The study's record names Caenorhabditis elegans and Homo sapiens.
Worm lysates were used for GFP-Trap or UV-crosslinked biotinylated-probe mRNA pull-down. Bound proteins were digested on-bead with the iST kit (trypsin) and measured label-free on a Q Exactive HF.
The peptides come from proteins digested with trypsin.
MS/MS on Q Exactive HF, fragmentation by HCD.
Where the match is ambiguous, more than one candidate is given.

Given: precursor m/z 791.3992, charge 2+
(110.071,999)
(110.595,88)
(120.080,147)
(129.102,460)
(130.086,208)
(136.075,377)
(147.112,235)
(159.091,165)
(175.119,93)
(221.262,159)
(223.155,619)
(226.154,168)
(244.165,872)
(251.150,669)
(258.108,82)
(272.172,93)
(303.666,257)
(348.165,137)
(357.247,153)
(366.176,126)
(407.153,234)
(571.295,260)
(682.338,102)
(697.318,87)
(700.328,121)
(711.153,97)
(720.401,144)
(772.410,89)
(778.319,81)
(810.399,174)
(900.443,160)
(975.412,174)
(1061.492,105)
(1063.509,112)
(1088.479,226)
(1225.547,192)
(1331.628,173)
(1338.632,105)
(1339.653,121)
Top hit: HLDTLTEHYDIPK
Assignment confidence: high, 99%
Modified residues: none; Molecular formula: C71H108N18O23; Calculated mass: 1580.7835 Da; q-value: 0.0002; Source protein: Protein FAM32A (FAM32A, Q9Y421); Residues: 95-107; Measured neutral mass: 1580.784 Da
Peaks accounted for: 110.071: immonium H | 129.102: y1-H2O | 130.086: y1-NH3 | 136.075: immonium Y | 147.112: y1 | 223.155: a2 | 226.154: y2-H2O | 244.165: y2 | 251.150: b2 | 348.165: b3-H2O | 357.247: y3 | 366.176: b3 | 810.399: b7 | 1225.547: b10 | 1331.628: y11 | 1338.632: b11